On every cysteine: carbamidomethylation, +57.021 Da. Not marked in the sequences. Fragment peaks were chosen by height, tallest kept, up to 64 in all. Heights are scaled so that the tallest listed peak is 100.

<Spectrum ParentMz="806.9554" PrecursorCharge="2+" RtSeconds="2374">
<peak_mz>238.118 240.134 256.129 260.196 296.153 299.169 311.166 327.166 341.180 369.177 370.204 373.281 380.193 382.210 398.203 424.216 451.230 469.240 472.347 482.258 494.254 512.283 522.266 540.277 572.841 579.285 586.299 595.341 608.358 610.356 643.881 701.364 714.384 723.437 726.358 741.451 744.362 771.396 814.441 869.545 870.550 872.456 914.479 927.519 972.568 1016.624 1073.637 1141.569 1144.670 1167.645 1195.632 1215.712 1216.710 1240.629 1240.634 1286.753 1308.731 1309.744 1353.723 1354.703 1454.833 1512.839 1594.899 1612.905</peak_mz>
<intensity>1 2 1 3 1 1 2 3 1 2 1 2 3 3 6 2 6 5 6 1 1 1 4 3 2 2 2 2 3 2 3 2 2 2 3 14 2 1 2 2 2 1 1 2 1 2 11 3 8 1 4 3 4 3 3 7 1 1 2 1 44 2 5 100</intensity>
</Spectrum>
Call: GTPAAAAGFKPGDVILK (confidence 99%)
Elemental formula: C74H121N19O21 | Monoisotopic mass: 1611.8984 Da | Precursor error: -1.4 ppm | Backbone bonds with an ion: 12 of 16 | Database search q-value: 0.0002 | Source protein: Metalloprotease MmpA (mmpA, Q9A710) | Peptide ends: one end was not made by the enzyme | Order taken from the database: G1-T2, P11-D13, L16-K17
Marked peaks: b3-H2O+ at 238.118; int PAA at 240.134; b3+ at 256.129; y2+ at 260.196; a4+ at 299.169; b4+ at 327.166; int TPAA at 341.180; int PGDV at 369.177; y3+ at 373.281; b5-H2O+ at 380.193; int PAAAA at 382.210; b5+ at 398.203; b6-H2O+ at 451.230; b6+ at 469.240; y4+ at 472.347; int PGDVI at 482.258; a7+ at 512.283; b7-H2O+ at 522.266; b7+ at 540.277; y11++ at 572.841; b8-H2O+ at 579.285; int PGDVIL at 595.341; y12++ at 608.358; y13++ at 643.881; y7-H2O+ at 723.437; b9-H2O+ at 726.358; y7+ at 741.451; b9+ at 744.362; y8+ at 869.545; y8+ isotope at 870.550; b10+ at 872.456; y9+ at 1016.624; y10+ at 1073.637; b13+ at 1141.569; y11+ at 1144.670; y12+ at 1215.712; y12+ isotope at 1216.710; b14+ at 1240.634; y13+ at 1286.753; b15+ at 1353.723; y15+ at 1454.833; p+ at 1612.905

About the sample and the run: The sample comes from Caulobacter vibrioides NA1000. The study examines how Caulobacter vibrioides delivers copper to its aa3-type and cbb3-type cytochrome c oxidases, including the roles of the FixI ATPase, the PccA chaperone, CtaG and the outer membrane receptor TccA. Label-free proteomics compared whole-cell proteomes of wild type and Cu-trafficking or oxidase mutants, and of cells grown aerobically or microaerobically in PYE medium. Experimental condition: strain: NA1000; material: whole cells. Protease used: trypsin. Spectra were acquired on timsTOF Pro.